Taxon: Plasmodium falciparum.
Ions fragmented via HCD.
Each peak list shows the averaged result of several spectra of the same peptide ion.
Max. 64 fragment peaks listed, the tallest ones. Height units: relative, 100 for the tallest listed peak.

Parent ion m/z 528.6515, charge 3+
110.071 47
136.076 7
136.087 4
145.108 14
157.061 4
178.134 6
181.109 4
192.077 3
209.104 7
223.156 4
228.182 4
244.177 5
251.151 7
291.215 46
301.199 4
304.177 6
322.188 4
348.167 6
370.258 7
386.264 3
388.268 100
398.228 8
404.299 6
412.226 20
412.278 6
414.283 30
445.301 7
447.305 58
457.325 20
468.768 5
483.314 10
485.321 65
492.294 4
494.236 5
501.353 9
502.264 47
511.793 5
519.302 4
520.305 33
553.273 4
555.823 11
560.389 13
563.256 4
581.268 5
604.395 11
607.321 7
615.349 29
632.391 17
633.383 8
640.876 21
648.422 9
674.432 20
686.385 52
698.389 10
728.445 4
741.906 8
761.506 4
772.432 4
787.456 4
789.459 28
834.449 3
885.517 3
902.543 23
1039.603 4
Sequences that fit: {"(itraq4)-LEDIAHLFLPK(itraq4)": "99%"}
Mods: an iTRAQ 4-plex tag on the N-terminus and an iTRAQ 4-plex tag on K11; Theoretical neutral mass: 1582.9326 Da; Share of listed intensity explained: 44%; Cleavages seen: 8 of 10; Order not shown by the fragments: L1-D3
What each peak is: 388.268 = y2 | 686.385 = b5 | 502.264 = b3 | 110.071 = Imm-H | 291.215 = y1 | 615.349 = b4 | 412.226 = b6²⁺ | 145.108 = tag ion | 501.353 = y3 | 648.422 = y4 | 209.104 = int(AH) | 370.258 = y2-H2O | 251.151 = int(HL) | 468.768 = b7²⁺ | 322.188 = int(IAH) | 181.109 = int(AH-CO) | 761.506 = y5 | 223.156 = int(HL-CO)